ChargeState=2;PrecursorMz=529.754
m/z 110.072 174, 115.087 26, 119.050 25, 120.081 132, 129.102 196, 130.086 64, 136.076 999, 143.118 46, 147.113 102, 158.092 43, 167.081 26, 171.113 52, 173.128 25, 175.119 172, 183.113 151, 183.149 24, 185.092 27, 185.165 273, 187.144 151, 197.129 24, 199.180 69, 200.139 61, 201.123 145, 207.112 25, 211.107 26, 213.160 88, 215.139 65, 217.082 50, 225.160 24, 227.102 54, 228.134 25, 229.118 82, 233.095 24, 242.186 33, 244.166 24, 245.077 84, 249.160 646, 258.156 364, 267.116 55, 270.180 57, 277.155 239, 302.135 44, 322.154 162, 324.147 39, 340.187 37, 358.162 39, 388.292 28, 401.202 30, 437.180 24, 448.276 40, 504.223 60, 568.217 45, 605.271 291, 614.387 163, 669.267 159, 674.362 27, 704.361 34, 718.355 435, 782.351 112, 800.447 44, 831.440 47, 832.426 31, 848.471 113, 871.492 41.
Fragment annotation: y1 (175.119) | y2 (322.154) | y3 (437.180) | y4 (568.217) | y5 (669.267) | y6 (782.351) | b2 (277.155) | y1-NH3 (158.092) | y2-CH4SO (258.156) | y4-CH4SO (504.223) | y5-CH4SO (605.271) | y6-CH4SO (718.355) | y7-CH4SO (831.440) | a2 (249.160) | Y immonium (136.076)
Putative peptide: YLITMDM[Oxidation]R (99%)
Mods: oxidation on M7
Monoisotopic mass: 1057.4936 Da
Bonds covered: 6 of 7
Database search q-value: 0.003
From protein: RNA-binding protein RO60 (LOC118262329, A0A9R0CU51)
Protein positions: 393-400
Species: Spodoptera frugiperda
Neutral mass: 1057.493 Da
Residues whose order the peaks leave open: Y1-L2

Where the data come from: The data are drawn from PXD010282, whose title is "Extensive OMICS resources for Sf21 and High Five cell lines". Species in the dataset: Spodoptera frugiperda and Trichoplusia ni. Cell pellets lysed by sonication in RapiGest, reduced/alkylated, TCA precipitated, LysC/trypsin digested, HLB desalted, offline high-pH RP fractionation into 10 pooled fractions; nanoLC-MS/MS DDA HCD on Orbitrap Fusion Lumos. Sample conditions: strain: Sf21; material: cells; extract: tryptic peptides, high pH reversed-phase prefractionated; method: MaxQuant Andromeda peak list, HCD FTMS. The peptides result from digestion with trypsin. Multiply charged fragments may be listed at their singly charged m/z, since the data were charge-deconvoluted.